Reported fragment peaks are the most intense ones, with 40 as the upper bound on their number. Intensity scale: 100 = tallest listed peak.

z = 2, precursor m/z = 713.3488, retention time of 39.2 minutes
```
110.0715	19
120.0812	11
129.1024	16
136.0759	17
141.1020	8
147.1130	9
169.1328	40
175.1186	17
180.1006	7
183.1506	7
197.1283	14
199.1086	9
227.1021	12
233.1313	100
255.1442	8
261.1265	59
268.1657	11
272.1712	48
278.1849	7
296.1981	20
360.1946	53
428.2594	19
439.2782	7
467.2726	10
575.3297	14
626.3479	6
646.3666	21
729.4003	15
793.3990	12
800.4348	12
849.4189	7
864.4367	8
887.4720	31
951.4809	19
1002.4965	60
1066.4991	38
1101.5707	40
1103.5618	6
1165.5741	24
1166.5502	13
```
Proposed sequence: M(+15.99)LVDSAM(+15.99)AFGVPR (0.99)
Modifications: oxidation on M1 and oxidation on M7; Monoisotopic mass: 1424.6792 Da; Bond coverage: 9 of 12; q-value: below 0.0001; Precursor neutral mass: 1424.683 Da; Stretches of unproven order: M1-L2, D4-S5, G10-V11
Ions assigned: 175.1186: y1, 272.1712: y2, 428.2594: y4, 575.3297: y5, 646.3666: y6, 793.3990: y7, 864.4367: y8, 1066.4991: y10, 1165.5741: y11, 261.1265: b2, 360.1946: b3, 255.1442: y2-17, 729.4003: y7-64, 800.4348: y8-64, 887.4720: y9-64, 1002.4965: y10-64, 1101.5707: y11-64, 197.1283: b2-64, 296.1981: b3-64, 233.1313: a2, 120.0812: imm. F

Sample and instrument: For digestion, trypsin was used. Data were collected with HCD fragmentation on Q Exactive.